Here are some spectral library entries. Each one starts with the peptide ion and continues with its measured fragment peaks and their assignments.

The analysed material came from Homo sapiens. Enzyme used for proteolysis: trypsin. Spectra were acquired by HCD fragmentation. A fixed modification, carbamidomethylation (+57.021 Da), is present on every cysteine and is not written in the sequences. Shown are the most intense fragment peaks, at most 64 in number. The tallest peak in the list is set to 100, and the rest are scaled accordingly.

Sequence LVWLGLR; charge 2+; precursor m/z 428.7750
127.087 : 1
130.066 : 2
132.081 : 2
143.118 : 1 <internal LG-CO>
158.093 : 2 <y1-NH3+>
159.092 : 19 <immonium W>
170.061 : 4
171.113 : 1 <internal LG>
175.120 : 8 <y1+>
185.165 : 47 <a2+>
187.087 : 1
213.160 : 10 <b2+>
255.150 : 3
258.161 : 1 <internal VW-CO>
271.178 : 1 <y2-NH3+>
272.177 : 7 <internal WL-CO>
286.156 : 2 <internal VW>
288.204 : 1 <y2+>
300.170 : 2 <internal WL>
310.188 : 1
314.185 : 10 <y5-NH3++>
322.699 : 1 <y5++>
328.198 : 4 <y3-NH3+>
345.225 : 22 <y3+>
357.192 : 2 <internal WLG>
359.030 : 1
399.240 : 3 <b3+>
441.283 : 2 <y4-NH3+>
458.310 : 28 <y4+>
513.317 : 1
609.355 : 1
610.339 : 2
627.363 : 4 <y5-NH3+>
644.390 : 100 <y5+>
743.458 : 10 <y6+>
Probability correct: 99%

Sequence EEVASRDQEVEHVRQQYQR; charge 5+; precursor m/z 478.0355
102.055 : 43 <a1+>
110.072 : 43 <immonium H>
120.081 : 9
129.066 : 8
129.102 : 24
130.086 : 12
131.993 : 9
136.076 : 26 <immonium Y>
147.113 : 29
175.119 : 16 <y1+>
183.113 : 20
195.076 : 16
213.088 : 16
223.155 : 12
231.097 : 12 <a2+>
241.082 : 18 <b2-H2O+>
251.150 : 34
258.145 : 8 <internal VAS>
260.196 : 15
261.036 : 61
276.155 : 17
289.031 : 36
330.160 : 8
372.201 : 21 <y8+++>
389.240 : 23
418.074 : 18
439.734 : 8 <y6++>
445.698 : 8
451.191 : 9
460.197 : 18
466.243 : 9 <y3+>
471.584 : 17
473.229 : 9
489.268 : 25 <y7++>
490.251 : 24
490.495 : 38
490.746 : 32
502.322 : 30
503.503 : 11
503.753 : 17
503.999 : 19
504.253 : 21
508.005 : 69
508.255 : 100
527.234 : 11
531.158 : 10
532.769 : 9
533.021 : 15
557.798 : 50 <y8++>
579.751 : 10
588.264 : 23
593.307 : 11
613.808 : 10 <y9-NH3++>
616.267 : 14
622.318 : 68 <y9++>
631.367 : 60
647.648 : 14
653.326 : 36 <y15+++>
671.330 : 16
671.851 : 25 <y10++>
677.004 : 51 <y16+++>
687.303 : 24
760.404 : 10
786.369 : 9
Probability correct: 99%

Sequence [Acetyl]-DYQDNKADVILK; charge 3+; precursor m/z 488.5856
129.103 : 47 <y1-H2O+>
130.087 : 24 <y1-NH3+>
136.076 : 5 <immonium Y>
147.044 : 14
147.113 : 42 <y1+>
172.116 : 5
175.119 : 5
203.118 : 13
215.083 : 22
217.138 : 37
239.089 : 34
239.162 : 9
242.187 : 4 <y2-H2O+>
243.077 : 9
244.092 : 4 <internal QD>
244.167 : 9
245.133 : 9
247.108 : 14
257.093 : 14
260.197 : 35 <y2+>
272.969 : 20
275.103 : 100
286.140 : 4 <internal ADV>
288.204 : 5
303.098 : 26 <b2-H2O+>
321.109 : 58 <b2+>
373.280 : 4 <y3+>
395.159 : 4 <b6-NH3++>
399.224 : 5 <internal ADVI>
424.889 : 5
442.266 : 4 <y8-NH3++>
446.867 : 4
450.781 : 15 <y8++>
464.959 : 38
472.350 : 13 <y4+>
479.768 : 8
484.267 : 11
484.518 : 12
496.700 : 4 <b8++>
507.976 : 10
508.297 : 4 <y9++>
532.271 : 4
555.302 : 5
563.317 : 45 <y10-H2O++>
563.813 : 77 <y10-NH3++>
564.194 : 4 <b4+>
572.322 : 33 <y10++>
576.655 : 4
587.380 : 15 <y5+>
589.290 : 4
611.357 : 14
613.364 : 5
655.269 : 9
658.414 : 22 <y6+>
661.319 : 5
732.354 : 44
734.377 : 4
754.334 : 4
845.437 : 11
847.458 : 9
866.416 : 6
867.421 : 11
868.438 : 5
884.449 : 4
Probability correct: 99%

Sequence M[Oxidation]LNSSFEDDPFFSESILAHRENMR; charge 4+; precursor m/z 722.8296
101.071 : 6
102.055 : 11 <immonium E>
110.071 : 8 <immonium H>
116.071 : 9
120.081 : 87 <immonium F>
129.102 : 17
130.065 : 5
130.086 : 4
136.075 : 20
147.112 : 9
159.091 : 7
169.133 : 7
173.128 : 5 <internal SI-CO>
175.118 : 9 <y1+>
197.127 : 3 <b2-CH4SO+>
201.123 : 5 <internal SI>
202.082 : 5 <internal NS>
207.112 : 9 <internal SF-CO>
217.133 : 25 <internal PF-CO>
233.131 : 20 <a2+>
235.107 : 5 <internal SF>
245.075 : 2 <internal ED>
245.128 : 15 <internal PF>
249.123 : 5 <internal FE-CO>
261.126 : 18 <b2+>
261.153 : 3
277.118 : 6 <internal FE>
342.091 : 4
375.169 : 10 <b3+>
420.198 : 3 <y3+>
462.201 : 6 <b4+>
507.170 : 5 <internal FEDD>
513.764 : 4 <y8++>
531.219 : 7 <b5-H2O+>
549.232 : 5 <b5+>
559.280 : 6
570.307 : 6 <y9++>
576.306 : 5
611.973 : 18 <y15+++>
613.823 : 22 <y10++>
674.858 : 8
678.350 : 16 <y11++>
679.331 : 5
713.346 : 6 <y12-NH3++>
786.392 : 5 <y13-H2O++>
786.882 : 9 <y13-NH3++>
795.394 : 100 <y13++>
825.343 : 4 <b7+>
839.981 : 2
860.910 : 4
868.927 : 47 <y14++>
891.438 : 5
908.448 : 4 <y15-H2O++>
908.952 : 7 <y15-H2O++ iso1>
917.454 : 64 <y15++>
974.963 : 7 <y16++>
1022.475 : 7
1032.473 : 10 <y17++>
1037.380 : 6 <b9-H2O+>
1038.380 : 6 <b9-H2O+ iso1>
1050.477 : 6
1055.391 : 17 <b9+>
1119.538 : 5
1171.017 : 2
Probability correct: 99%

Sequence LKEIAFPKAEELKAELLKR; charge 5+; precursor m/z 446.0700
120.081 : 47 <immonium F>
129.102 : 100
173.092 : 4 <internal AE-CO>
175.119 : 14 <y1+>
191.118 : 11
197.129 : 14
201.087 : 6 <internal AE>
215.139 : 21 <internal EI-CO>
226.155 : 14 <internal PK>
242.187 : 10 <b2+>
243.134 : 5 <internal EI>
265.195 : 4 <y4++>
296.161 : 4 <internal EIA-H2O>
303.214 : 13 <y2+>
314.171 : 5 <internal EIA>
324.219 : 13 <y8+++>
330.130 : 6 <internal AEE>
359.029 : 20
361.026 : 6
365.234 : 14 <y6++>
371.229 : 8 <b3+>
381.983 : 10
382.234 : 10
416.298 : 13 <y3+>
420.048 : 4
420.247 : 4
423.655 : 4
425.243 : 4
426.237 : 4 <internal PKAE>
429.282 : 15 <y7++>
430.089 : 4
434.256 : 4
442.266 : 9 <internal KEIA>
470.261 : 4
476.624 : 7 <y12+++>
476.959 : 9 <y12+++ iso1>
485.824 : 11 <y8++>
492.538 : 7
492.788 : 9
503.304 : 7
508.975 : 65 <y13+++>
524.809 : 9
525.060 : 12
529.065 : 14
529.315 : 18
529.384 : 12 <y4+>
550.347 : 5 <y9++>
555.276 : 7 <internal PKAEE>
555.350 : 9 <b5+>
557.998 : 13 <y14+++>
572.310 : 4
581.676 : 13 <y15+++>
582.011 : 17 <y15+++ iso1>
589.334 : 9
614.866 : 8 <y10++>
619.373 : 4 <y16+++>
619.707 : 6 <y16+++ iso1>
650.385 : 35 <y11++>
658.424 : 16 <y5+>
668.360 : 8 <internal PKAEEL>
714.433 : 19 <y12++>
729.462 : 36 <y6+>
762.960 : 23 <y13++>
857.557 : 10 <y7+>
Probability correct: 99%